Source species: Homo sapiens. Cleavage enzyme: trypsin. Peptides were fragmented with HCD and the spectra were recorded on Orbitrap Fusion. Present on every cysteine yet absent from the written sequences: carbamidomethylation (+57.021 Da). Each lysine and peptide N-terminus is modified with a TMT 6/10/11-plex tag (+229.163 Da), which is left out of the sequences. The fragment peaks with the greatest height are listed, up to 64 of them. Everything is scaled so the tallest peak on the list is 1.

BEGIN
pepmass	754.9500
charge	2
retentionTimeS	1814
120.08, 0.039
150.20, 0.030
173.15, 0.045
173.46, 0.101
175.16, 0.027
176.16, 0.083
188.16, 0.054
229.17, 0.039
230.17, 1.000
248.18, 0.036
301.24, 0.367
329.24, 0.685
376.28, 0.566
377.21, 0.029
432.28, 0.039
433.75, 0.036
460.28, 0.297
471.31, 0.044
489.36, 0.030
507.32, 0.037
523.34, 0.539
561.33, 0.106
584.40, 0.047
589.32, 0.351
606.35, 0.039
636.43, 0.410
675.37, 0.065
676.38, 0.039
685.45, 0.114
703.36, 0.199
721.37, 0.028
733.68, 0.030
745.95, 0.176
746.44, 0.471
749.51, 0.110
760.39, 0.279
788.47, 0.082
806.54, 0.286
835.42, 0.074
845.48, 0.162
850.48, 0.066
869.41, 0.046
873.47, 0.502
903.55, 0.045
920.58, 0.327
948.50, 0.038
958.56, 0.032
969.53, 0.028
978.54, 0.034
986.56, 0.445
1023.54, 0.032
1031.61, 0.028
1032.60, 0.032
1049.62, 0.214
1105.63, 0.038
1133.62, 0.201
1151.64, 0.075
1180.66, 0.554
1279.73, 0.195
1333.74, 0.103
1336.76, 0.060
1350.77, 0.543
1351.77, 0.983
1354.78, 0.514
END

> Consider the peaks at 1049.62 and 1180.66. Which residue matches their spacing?
Difference 131.04, in line with methionine (M) (residue mass 131.04).

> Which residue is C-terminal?
Lysine [K].

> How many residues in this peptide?
Residues: 9.

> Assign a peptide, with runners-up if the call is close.
VMENGLLFK, very strong

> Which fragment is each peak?
imm. F 120.08
cleaved tag 230.17
a1 301.24
b1 329.24
y1 376.28
a2 432.28
b2 460.28
y2 523.34
a3 561.33
b3 589.32
y3 636.43
a4 675.37
b4 703.36
precursor-18(2+) 745.95
precursor-17(2+) 746.44
y4 749.51
b5 760.39
y5 806.54
a6 845.48
b6 873.47
y6-17 903.55
y6 920.58
a7 958.56
b7-17 969.53
b7 986.56
y7-18 1031.61
y7-18+i 1032.60
y7 1049.62
a8 1105.63
b8 1133.62
y8 1180.66

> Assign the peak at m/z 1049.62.
The peak at m/z 1049.62 is the ion y7, which here means the last 7 residues (ENGLLFK), charge 1+.

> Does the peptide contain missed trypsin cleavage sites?
The peptide contains none.

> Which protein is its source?
Glycerol-3-phosphate dehydrogenase 1-like protein (GPD1L, Q8N335), residues 172 to 180.

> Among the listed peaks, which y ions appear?
y1, y2, y3, y4, y5, y6, y7 and y8.